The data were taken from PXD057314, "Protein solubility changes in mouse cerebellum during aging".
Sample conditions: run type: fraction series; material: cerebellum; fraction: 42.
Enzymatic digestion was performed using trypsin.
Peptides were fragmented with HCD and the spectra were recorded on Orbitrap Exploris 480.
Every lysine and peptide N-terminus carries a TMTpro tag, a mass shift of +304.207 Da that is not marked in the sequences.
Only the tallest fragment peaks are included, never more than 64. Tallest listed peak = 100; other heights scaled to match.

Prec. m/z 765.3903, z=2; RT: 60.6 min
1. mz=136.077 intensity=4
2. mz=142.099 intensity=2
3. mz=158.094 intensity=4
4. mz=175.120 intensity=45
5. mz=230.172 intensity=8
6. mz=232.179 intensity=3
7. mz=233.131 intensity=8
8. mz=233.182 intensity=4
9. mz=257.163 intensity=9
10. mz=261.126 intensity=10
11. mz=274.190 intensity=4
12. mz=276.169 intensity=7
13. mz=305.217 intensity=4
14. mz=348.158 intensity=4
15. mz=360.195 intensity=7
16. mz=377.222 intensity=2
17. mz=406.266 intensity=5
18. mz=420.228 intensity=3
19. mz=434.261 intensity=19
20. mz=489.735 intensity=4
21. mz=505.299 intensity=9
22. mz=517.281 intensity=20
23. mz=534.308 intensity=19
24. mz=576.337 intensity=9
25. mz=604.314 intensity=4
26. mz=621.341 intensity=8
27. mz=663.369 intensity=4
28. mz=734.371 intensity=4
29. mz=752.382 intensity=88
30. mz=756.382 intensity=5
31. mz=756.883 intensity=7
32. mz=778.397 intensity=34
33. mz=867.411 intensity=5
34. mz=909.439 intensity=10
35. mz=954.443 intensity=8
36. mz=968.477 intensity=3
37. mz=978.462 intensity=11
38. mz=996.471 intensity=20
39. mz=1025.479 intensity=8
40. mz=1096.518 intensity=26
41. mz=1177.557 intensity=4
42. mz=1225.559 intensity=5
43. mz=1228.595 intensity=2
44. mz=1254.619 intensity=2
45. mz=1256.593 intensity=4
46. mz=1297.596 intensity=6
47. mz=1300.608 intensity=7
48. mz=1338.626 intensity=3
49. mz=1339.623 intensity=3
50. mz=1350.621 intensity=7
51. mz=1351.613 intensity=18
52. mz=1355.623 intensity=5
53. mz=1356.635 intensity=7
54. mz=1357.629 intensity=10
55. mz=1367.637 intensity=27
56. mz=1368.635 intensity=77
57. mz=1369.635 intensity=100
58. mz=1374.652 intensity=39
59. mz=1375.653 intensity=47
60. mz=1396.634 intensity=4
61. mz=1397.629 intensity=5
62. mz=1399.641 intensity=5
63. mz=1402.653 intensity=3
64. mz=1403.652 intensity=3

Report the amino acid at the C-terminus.
Arginine (R).

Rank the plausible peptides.
EAASDMSPYVR [99%]

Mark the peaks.
136.077 immonium Y, 158.094 y1-NH3, 175.120 y1, 233.131 int(PY-CO), 257.163 y2-NH3, 261.126 int(PY), 274.190 y2, 305.217 whole tag, 348.158 int(SPY), 360.195 int(PYV), 406.266 a1, 420.228 y3-NH3, 434.261 b1, 505.299 b2, 517.281 y4-NH3, 534.308 y4, 576.337 b3, 604.314 y5-NH3, 621.341 y5, 663.369 b4, 734.371 y6-H2O, 752.382 y6, 756.382 precursor-H2O^2, 756.883 precursor-NH3^2, 778.397 b5, 867.411 y7, 909.439 b6, 954.443 y8, 968.477 a7, 978.462 b7-H2O, 996.471 b7, 1025.479 y9, 1096.518 y10, 1228.595 a9, 1256.593 b9

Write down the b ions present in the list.
b1, b2, b3, b4, b5, b6, b7 and b9.

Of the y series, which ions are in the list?
y1, y2, y4, y5, y6, y7, y8, y9 and y10.